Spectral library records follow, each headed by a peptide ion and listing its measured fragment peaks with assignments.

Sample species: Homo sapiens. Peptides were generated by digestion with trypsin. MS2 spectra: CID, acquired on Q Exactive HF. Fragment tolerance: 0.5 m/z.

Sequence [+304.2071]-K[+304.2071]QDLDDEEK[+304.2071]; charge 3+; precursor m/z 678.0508
323.22	10	?
419.35	4	?
451.31	25	y1
452.35	6	y1 M+1
456.69	4	?
490.99	32	b3(2+)
491.94	4	?
508.64	5	?
529.04	5	?
540.66	4	?
547.58	6	?
554.93	6	?
575.33	4	?
580.30	7	y2
583.56	20	?
585.35	4	?
589.36	3	?
591.20	3	?
596.51	7	?
597.43	51	?
603.22	5	?
605.12	35	b5(2+)
606.10	4	?
607.37	4	?
611.86	3	?
613.26	5	?
614.40	41	?
615.41	7	?
616.41	4	?
621.19	7	?
622.42	9	?
623.54	3	?
626.02	4	?
631.45	3	?
633.26	4	?
634.35	4	?
637.58	4	?
640.07	13	?
642.29	6	?
643.37	11	?
644.47	5	?
645.51	15	?
646.49	46	?
647.84	6	?
649.07	4	?
650.27	7	?
652.00	6	?
653.82	46	?
654.51	16	?
657.14	8	?
660.42	36	?
661.32	12	?
662.26	15	b6(2+)
662.97	19	?
663.85	3	?
666.40	8	?
667.18	5	?
669.54	28	?
670.54	4	?
672.31	13	precursor-18(3+)
696.23	5	?
709.40	15	y3
710.52	40	?
726.68	5	?
727.46	32	?
728.47	7	?
734.24	4	?
778.00	4	?
791.70	17	b8(2+)
792.49	4	?
823.49	3	?
824.42	13	y4
825.40	8	y4 M+1
840.55	13	?
841.48	5	?
851.75	3	?
856.10	18	?
864.78	4	?
894.38	4	?
901.17	6	?
902.35	11	?
902.98	5	?
905.44	3	?
912.54	4	?
928.25	6	?
929.58	13	?
930.61	9	?
936.73	52	?
937.78	58	?
938.69	100	?
939.64	58	?
940.59	6	?
951.22	4	?
952.30	6	?
1052.56	9	y6
1053.58	8	?
1195.61	3	?
1198.65	8	?
1199.65	3	?
1200.61	4	?
Match confidence: very high

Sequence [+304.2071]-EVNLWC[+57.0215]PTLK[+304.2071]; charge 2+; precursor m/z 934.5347
305.31	4	?
321.24	2	?
376.40	5	?
404.33	41	?
434.19	7	b1
451.30	16	y1
452.35	3	y1 M+1
475.40	2	?
503.38	54	?
504.31	3	?
533.43	5	b2
564.30	4	y2
588.41	5	?
614.31	2	?
616.41	76	?
617.28	7	?
630.23	2	b3-17
647.37	8	b3 or y3-18
648.34	3	?
665.54	3	y3
670.21	2	?
673.37	2	?
702.33	2	?
705.39	2	?
732.46	6	a4
741.56	2	?
742.43	2	?
743.39	3	b4-17
744.57	2	?
746.33	2	?
747.34	2	?
758.59	8	?
760.40	17	b4
761.25	4	b4 M+1
762.48	32	y4
763.39	8	y4 M+1
766.36	2	?
774.44	12	?
775.21	3	?
776.50	2	?
777.36	2	?
782.59	2	?
801.89	5	?
802.52	66	?
803.42	3	?
817.30	2	?
819.53	3	?
820.50	3	?
829.46	2	?
848.20	2	?
855.34	2	?
859.33	2	?
873.43	2	?
881.45	2	?
882.29	2	?
889.38	3	?
890.36	5	?
895.74	2	?
899.47	7	?
901.47	3	?
902.61	5	?
903.86	2	?
904.50	2	y5-18
905.51	2	y5-17
911.30	2	?
912.48	3	?
916.51	35	?
917.55	100	?
918.55	7	?
922.49	18	y5
923.51	4	y5 M+1
925.76	10	precursor-18(2+)
946.46	10	b5
947.38	2	b5 M+1
1015.53	2	?
1016.62	2	?
1078.55	4	a6
1089.49	2	b6-17
1090.49	3	y6-18
1091.84	2	?
1106.49	24	b6
1107.55	4	b6 M+1
1108.59	15	y6
1109.53	4	y6 M+1
1221.66	2	y7
1304.62	3	b8
1335.70	5	y8
1336.72	2	y8 M+1
1417.70	6	?
1434.77	3	y9
1435.71	2	y9 M+1
1638.85	2	?
1706.89	2	?
1707.84	5	?
1708.84	2	?
1709.91	3	?
1710.91	10	?
1711.81	3	?
1712.85	6	?
1713.90	5	?
Match confidence: very high

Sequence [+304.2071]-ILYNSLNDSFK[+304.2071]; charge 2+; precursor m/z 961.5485
305.13	5	?
390.32	10	a1
418.30	33	b1
451.35	24	y1
503.42	6	a2
531.28	28	b2
532.20	7	b2 M+1
598.36	7	y2
604.36	6	?
639.23	6	?
641.37	10	?
647.08	5	?
655.45	5	?
666.53	6	a3
684.52	7	?
685.42	88	y3
686.38	14	y3 M+1
694.46	16	b3
695.44	6	b3 M+1
696.40	5	?
715.30	7	?
733.36	6	?
763.45	5	?
765.46	5	?
772.31	4	?
783.26	6	?
800.37	24	y4
804.50	12	?
808.42	21	b4
809.50	13	b4 M+1
828.32	5	?
842.38	8	?
844.53	13	?
848.14	6	?
852.57	5	?
861.37	6	?
862.50	28	?
864.02	5	?
877.46	7	b5-18
887.68	5	?
895.49	14	b5
896.47	6	?
897.37	5	?
899.48	6	?
906.51	4	?
908.56	6	?
911.62	8	?
914.53	19	y5
915.46	9	y5 M+1
917.51	20	?
925.48	9	?
928.50	5	?
929.58	9	?
933.57	7	?
934.78	10	?
938.93	9	?
940.74	7	?
943.53	100	?
944.44	27	?
945.58	5	?
946.55	5	?
952.86	55	precursor-18(2+)
990.55	5	b6-18
998.46	5	?
1008.66	15	b6
1027.61	14	y6
1028.84	7	?
1114.51	28	y7
1115.50	5	y7 M+1
1122.65	9	b7
1211.65	6	y8-17
1220.63	7	b8-17
1228.61	30	y8
1229.53	5	y8 M+1
1237.68	79	b8
1238.65	32	b8 M+1
1324.67	9	b9
1325.53	5	b9 M+1
1391.74	28	y9
1392.72	10	y9 M+1
1453.72	9	b10-18
1454.69	6	?
1471.71	9	b10
1472.74	8	b10 M+1
1504.78	45	y10
1505.76	17	y10 M+1
1617.89	6	?
1692.82	12	?
1693.85	5	?
1747.96	6	?
1748.95	5	?
1761.01	6	?
1761.90	12	?
1762.91	8	?
1763.85	7	?
1764.92	37	?
1765.93	25	?
1766.94	17	?
1767.91	20	?
1769.07	8	?
Match confidence: very high

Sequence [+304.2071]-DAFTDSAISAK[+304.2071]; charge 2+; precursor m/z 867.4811
305.24	7	?
420.24	43	b1
451.32	52	y1
452.30	5	y1 M+1
489.31	5	?
491.23	15	b2
522.31	27	y2
591.35	6	y3-18
602.36	9	?
609.37	83	y3
610.36	19	?
621.38	4	?
631.47	10	?
633.12	5	?
638.35	26	b3
639.31	4	b3 M+1
661.25	4	?
662.47	5	?
681.49	10	?
688.52	6	?
691.33	5	?
695.43	6	?
715.52	12	?
720.40	6	?
721.36	8	b4-18
722.42	30	y4
723.64	14	?
724.52	5	?
737.90	30	?
739.45	12	b4
752.64	6	?
780.53	8	?
793.54	20	y5
794.47	65	?
803.47	8	?
805.95	6	?
807.62	4	?
814.53	6	?
823.36	4	?
832.39	16	?
834.52	12	?
835.50	34	?
836.54	9	?
840.68	8	?
841.73	6	?
844.60	8	?
845.44	12	?
846.63	7	?
849.48	38	?
850.42	6	?
852.35	7	?
854.40	100	b5
855.42	19	b5 M+1
858.64	65	precursor-18(2+)
859.59	5	?
880.55	73	y6
881.53	12	y6 M+1
941.47	14	b6
942.53	5	b6 M+1
956.73	4	?
994.43	13	b7-18
995.57	20	y7
996.60	6	y7 M+1
1012.46	41	b7
1013.46	9	b7 M+1
1020.57	5	?
1096.62	27	y8
1097.57	10	y8 M+1
1125.55	79	b8
1126.53	17	b8 M+1
1155.54	5	?
1177.59	5	?
1194.62	6	b9-18
1198.44	7	?
1199.14	10	?
1212.58	20	b9
1222.75	4	?
1243.66	12	y9
1265.62	24	b10-18
1266.69	6	b10-18 M+1
1283.62	14	b10
1284.64	7	b10 M+1
1314.71	40	y10
1315.66	13	y10 M+1
1411.70	4	?
1429.72	5	?
1504.79	13	?
1555.65	5	?
1558.77	7	?
1559.85	6	?
1560.81	5	?
1561.84	5	?
1572.75	15	?
1573.74	39	?
1574.79	27	?
1575.81	21	?
1576.82	61	?
1577.82	35	?
1578.80	41	?
1579.82	20	?
Match confidence: very high

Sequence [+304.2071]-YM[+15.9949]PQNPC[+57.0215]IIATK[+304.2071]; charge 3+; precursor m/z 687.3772
258.14	2	?
280.24	2	?
303.27	2	?
321.24	2	?
323.20	2	?
340.18	3	?
359.86	5	?
365.27	2	?
371.22	5	?
388.33	2	?
420.62	2	?
450.30	3	?
451.34	69	y1
452.34	7	y1 M+1
468.29	5	b1
469.32	3	?
477.72	13	b5(2+)
478.36	6	?
484.28	5	?
485.23	2	?
492.34	2	?
516.37	3	?
526.27	5	b6(2+)
527.14	2	?
534.86	4	?
544.90	20	y7-18(2+)
545.56	4	?
551.35	3	?
552.41	69	y2
553.30	9	y2 M+1
553.98	24	y7(2+)
555.26	5	?
560.91	13	?
592.36	2	?
597.54	4	?
598.34	2	?
602.05	5	?
603.38	2	?
604.47	2	?
605.44	23	y3-18
606.45	23	b7(2+)
608.59	3	?
611.05	4	y8(2+)
615.34	19	b2
616.51	5	b2 M+1
617.48	54	?
621.55	2	?
622.43	3	?
623.44	43	y3
624.41	6	y3 M+1
638.25	2	?
640.21	2	?
643.46	2	?
648.97	10	?
654.34	5	?
655.46	5	?
656.44	3	?
660.09	8	?
660.88	2	?
662.99	60	b8(2+)
669.42	26	?
670.47	3	?
675.59	41	?
678.49	3	?
705.38	3	?
710.58	5	?
711.31	2	?
718.54	21	y4-18
719.55	100	b9(2+)
720.68	3	?
723.49	4	y10(2+)
735.50	2	?
736.50	28	y4
737.48	6	y4 M+1
746.48	3	?
754.84	59	b10(2+)
755.45	32	?
756.53	2	?
782.55	2	?
783.34	2	?
791.55	4	?
796.60	21	b11-18(2+)
797.41	3	?
805.39	43	b11(2+)
806.00	28	?
823.43	2	b4-17
831.54	2	y5-18
840.44	10	b4
841.39	2	b4 M+1
849.62	3	y5
894.42	2	?
937.47	2	?
953.55	3	?
954.45	51	b5
955.44	11	b5 M+1
1088.60	4	?
1089.61	2	?
1106.61	4	y7
1211.50	2	?
1324.58	5	b8
Match confidence: very high

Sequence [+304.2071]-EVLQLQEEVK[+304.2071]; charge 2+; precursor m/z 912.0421
305.26	4	?
388.26	5	?
406.24	10	a1
434.28	62	b1
450.33	4	?
451.36	100	y1
452.31	7	y1 M+1
505.37	10	a2
533.37	62	b2
534.40	5	b2 M+1
550.36	48	y2
551.29	6	y2 M+1
618.41	10	a3
646.45	66	b3
647.41	10	b3 M+1
661.43	12	y3-18
663.49	7	?
679.44	42	y3
680.36	8	y3 M+1
746.52	6	a4
774.49	100	b4
775.49	16	b4 M+1
790.48	12	y4-18
791.41	6	?
796.22	4	?
797.32	11	?
805.46	5	?
808.48	59	y4
809.44	11	y4 M+1
843.56	7	?
848.42	4	?
858.59	5	?
859.51	11	a5
860.91	5	?
870.55	4	b5-17
876.29	6	?
877.32	12	?
880.19	9	?
881.26	4	?
882.27	6	?
885.93	6	?
887.55	74	b5
888.53	17	b5 M+1
889.29	6	?
890.23	4	?
891.10	5	?
893.81	7	?
894.45	19	?
895.42	6	?
903.32	75	precursor-18(2+)
904.56	4	?
918.54	16	y5-18
919.47	23	y5-17
920.50	4	y5-17 M+1
936.51	44	y5
937.46	7	y5 M+1
987.62	7	a6
1015.59	56	b6
1016.59	13	b6 M+1
1048.97	4	?
1049.58	64	y6
1050.62	17	y6 M+1
1100.62	4	?
1116.64	5	a7
1144.73	50	b7
1145.72	13	b7 M+1
1159.62	9	y7-18
1160.65	22	y7-17
1161.58	7	y7-17 M+1
1177.67	54	y7
1178.68	11	y7 M+1
1272.75	5	y8-18
1273.66	74	b8
1274.63	23	b8 M+1
1290.72	59	y8
1291.70	19	y8 M+1
1344.77	5	a9
1372.72	77	b9
1373.79	24	b9 M+1
1389.80	46	y9
1390.80	17	y9 M+1
1518.88	9	?
1590.84	6	?
1591.89	7	?
1592.76	5	?
1593.90	15	?
1594.90	8	?
1644.92	4	?
1647.92	6	?
1648.86	6	?
1650.85	5	?
1661.90	15	?
1662.89	43	?
1663.92	27	?
1664.94	23	?
1665.94	68	?
1666.92	39	?
1667.89	47	?
1668.90	28	?
1669.80	6	?
Match confidence: very high